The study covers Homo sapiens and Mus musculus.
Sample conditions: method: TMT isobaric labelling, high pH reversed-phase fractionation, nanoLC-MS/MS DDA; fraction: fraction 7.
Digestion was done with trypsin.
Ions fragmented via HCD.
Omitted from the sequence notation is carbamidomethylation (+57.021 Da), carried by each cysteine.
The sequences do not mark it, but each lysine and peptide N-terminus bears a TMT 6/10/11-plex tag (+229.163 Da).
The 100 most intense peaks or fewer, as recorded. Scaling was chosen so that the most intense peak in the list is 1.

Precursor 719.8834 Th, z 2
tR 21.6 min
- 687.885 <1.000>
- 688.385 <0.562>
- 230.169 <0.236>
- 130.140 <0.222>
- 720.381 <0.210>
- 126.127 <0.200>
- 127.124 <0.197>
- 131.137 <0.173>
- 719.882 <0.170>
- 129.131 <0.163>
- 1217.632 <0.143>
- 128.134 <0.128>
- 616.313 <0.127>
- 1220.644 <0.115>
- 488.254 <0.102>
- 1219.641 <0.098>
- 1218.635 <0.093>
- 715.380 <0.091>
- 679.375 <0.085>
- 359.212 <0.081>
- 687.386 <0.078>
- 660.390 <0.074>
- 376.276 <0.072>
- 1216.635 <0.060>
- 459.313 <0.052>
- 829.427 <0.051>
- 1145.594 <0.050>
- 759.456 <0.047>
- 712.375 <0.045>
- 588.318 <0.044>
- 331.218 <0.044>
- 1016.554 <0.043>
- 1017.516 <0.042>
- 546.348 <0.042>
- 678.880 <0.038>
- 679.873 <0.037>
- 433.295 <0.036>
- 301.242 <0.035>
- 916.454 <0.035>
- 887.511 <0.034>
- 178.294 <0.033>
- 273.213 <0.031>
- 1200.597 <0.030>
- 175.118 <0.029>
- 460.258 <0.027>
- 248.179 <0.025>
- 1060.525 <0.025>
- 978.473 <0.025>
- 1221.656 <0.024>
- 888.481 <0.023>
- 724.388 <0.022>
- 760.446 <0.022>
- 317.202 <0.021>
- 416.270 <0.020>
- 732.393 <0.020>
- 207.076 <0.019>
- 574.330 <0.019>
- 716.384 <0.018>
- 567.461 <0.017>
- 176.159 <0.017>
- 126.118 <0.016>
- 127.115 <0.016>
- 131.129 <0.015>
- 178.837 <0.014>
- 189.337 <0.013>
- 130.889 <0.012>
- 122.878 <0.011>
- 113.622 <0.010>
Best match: EEQVNSM[Oxidation]K [99%]
Mods: oxidation on M7 | Molecular formula: C54[13C]8H105N13[15N]2O21S | Calculated mass: 1437.7539 Da | Precursor error: -1.2 ppm | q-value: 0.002
Annotated peaks:
126.12,reporter ion
126.13,reporter ion
127.12,reporter ion
128.13,reporter ion
129.13,reporter ion
130.14,reporter ion
131.14,reporter ion
230.17,whole tag
331.22,a1+
359.21,b1+
376.28,y1+
459.31,y2-CH4SO+
460.26,a2+
488.25,b2+
546.35,y3-CH4SO+
588.32,a3+
616.31,b3+
660.39,y4-CH4SO+
687.39,a4+
687.89,parent-CH4SO++
688.39,parent-CH4SO++ iso1
715.38,b4+
716.38,b4+ iso1
719.88,parent++
720.38,parent++ iso1
724.39,y4+
759.46,y5-CH4SO+
829.43,b5+
887.51,y6-CH4SO+
916.45,b6+
1016.55,y7-CH4SO+